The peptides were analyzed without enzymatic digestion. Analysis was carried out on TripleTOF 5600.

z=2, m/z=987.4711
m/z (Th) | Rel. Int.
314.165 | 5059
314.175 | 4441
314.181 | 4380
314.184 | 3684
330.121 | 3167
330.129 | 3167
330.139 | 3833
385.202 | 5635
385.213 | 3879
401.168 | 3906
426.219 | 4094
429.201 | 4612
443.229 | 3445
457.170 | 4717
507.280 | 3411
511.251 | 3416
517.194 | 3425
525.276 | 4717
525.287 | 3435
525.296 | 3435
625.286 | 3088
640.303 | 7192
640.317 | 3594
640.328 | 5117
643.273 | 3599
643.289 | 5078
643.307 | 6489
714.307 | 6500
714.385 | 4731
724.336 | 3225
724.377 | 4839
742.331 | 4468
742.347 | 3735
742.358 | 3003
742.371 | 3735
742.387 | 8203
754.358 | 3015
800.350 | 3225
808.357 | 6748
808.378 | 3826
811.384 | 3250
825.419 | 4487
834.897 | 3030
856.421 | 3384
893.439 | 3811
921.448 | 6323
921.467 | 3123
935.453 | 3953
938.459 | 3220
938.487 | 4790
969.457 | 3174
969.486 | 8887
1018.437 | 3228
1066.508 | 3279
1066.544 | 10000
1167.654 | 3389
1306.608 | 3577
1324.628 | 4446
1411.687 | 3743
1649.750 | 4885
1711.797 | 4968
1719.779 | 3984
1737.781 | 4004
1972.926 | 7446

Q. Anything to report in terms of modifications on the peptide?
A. Yes. Present: cyclisation to pyroglutamate on the N-terminus.

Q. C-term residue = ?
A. That is threonine (T).

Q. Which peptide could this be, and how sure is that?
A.
1) (-17.03)-QWKVDNALQSGNSQESVT (0.99)

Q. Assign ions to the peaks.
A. 1066.544 (b9) | 640.303 (b5) | 808.357 (b7-NH3) | 921.448 (b8-NH3) | 938.487 (b8) | 1324.628 (b12) | 426.219 (b3) | 1737.781 (b16-H2O) | 330.139 (internal-NSQ) | 1411.687 (b13) | 1306.608 (b12-H2O) | 525.287 (b4) | 507.280 (b4-H2O) | 1018.437 (y10-H2O) | 834.897 (b15++) | 754.358 (b6)